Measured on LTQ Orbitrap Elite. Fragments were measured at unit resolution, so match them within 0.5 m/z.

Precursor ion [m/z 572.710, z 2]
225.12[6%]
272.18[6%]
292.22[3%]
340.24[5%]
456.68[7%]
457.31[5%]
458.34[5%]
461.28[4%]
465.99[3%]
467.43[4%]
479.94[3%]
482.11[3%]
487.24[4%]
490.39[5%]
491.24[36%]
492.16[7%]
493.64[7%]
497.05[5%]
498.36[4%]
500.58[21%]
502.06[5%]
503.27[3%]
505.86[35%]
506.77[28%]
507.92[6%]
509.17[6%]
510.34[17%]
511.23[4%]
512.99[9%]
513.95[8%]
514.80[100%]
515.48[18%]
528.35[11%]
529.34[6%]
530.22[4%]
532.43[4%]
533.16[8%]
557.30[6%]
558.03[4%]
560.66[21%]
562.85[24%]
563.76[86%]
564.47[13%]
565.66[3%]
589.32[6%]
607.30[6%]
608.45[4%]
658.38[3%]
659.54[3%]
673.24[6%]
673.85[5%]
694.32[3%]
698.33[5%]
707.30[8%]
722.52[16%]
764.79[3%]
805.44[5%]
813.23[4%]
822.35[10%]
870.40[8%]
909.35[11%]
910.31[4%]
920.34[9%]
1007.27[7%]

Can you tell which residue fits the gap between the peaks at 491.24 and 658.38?
Gap of 167.14 observed, consistent with residue mass 167.00 for serine (S) with phosphorylation.

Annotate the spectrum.
| m/z | ion |
|---|---|
| 491.24 | y4 |
| 658.38 | y5 +S[Phospho] |
| 805.44 | y6 +F |
| 920.34 | y7 +D |
| 1007.27 | y8 +S |
| 225.12 | b2 +HS |
| 340.24 | b3 +D |
| 487.24 | b4 +F |
| 707.30 | y6-H3PO4 |
| 822.35 | y7-H3PO4 |
| 909.35 | y8-H3PO4 |
| 813.23 | b7-H3PO4 |
| 563.76 | precursor-H2O++ |
| 492.16 | y4 iso1 |
| 910.31 | y8-H3PO4 iso1 |

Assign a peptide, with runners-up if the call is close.
* HSDFS[Phospho]PC[Carbamidomethyl]SK - very high, 98%

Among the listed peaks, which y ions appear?
y4, y5, y6, y7 and y8.

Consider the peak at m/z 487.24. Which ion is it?
The signal at m/z 487.24 is annotated b4: the first 4 residues (HSDF), charge 1+.